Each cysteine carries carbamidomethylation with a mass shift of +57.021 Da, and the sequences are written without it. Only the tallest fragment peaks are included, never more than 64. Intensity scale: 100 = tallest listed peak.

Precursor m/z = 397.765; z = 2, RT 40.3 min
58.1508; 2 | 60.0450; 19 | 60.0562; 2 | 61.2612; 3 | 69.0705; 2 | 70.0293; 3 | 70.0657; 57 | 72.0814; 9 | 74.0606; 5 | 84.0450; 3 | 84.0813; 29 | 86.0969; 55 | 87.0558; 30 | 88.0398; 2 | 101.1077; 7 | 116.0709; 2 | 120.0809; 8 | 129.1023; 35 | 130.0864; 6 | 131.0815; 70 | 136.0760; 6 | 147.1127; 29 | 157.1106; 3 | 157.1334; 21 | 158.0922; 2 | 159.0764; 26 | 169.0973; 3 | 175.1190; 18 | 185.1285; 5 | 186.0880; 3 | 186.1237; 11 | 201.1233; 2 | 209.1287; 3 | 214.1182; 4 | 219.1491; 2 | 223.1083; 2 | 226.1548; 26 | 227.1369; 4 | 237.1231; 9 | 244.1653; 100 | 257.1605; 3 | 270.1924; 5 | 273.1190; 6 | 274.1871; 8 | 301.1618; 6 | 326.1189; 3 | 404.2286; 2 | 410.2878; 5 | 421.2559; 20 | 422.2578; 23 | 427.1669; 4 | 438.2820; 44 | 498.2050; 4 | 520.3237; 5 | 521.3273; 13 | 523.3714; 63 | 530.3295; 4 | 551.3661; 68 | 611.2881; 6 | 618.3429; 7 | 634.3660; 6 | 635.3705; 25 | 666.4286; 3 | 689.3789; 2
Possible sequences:
* RLPAIPK - highly likely, 95%
Calculated monoisotopic mass: 793.5174 Da
Share of listed intensity explained: 60%
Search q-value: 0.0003
Taxon: Segatella baroniae
Annotation: y2 244.1653 | b5 551.3661 | a5 523.3714 | Imm-P 70.0657 | Imm-L/I 86.0969 | b4 438.2820 | y1-H2O 129.1023 | y1 147.1127 | Imm-K-NH3 84.0813 | y2-H2O 226.1548 | internal-AI-CO 157.1334 | b4-NH3 421.2559 | Imm-K 101.1077 | y1-NH3 130.0864 | a4 410.2878 | internal-AI 185.1285 | b2 270.1924 | y2-NH3 227.1369 | internal-PA 169.0973

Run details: In terms of species, the sample is from Segatella baroniae B14. Experimental condition: strain: B14; material: cells; medium: M2-B. Digest: trypsin. The instrument was Q Exactive HF, and the fragmentation method was HCD.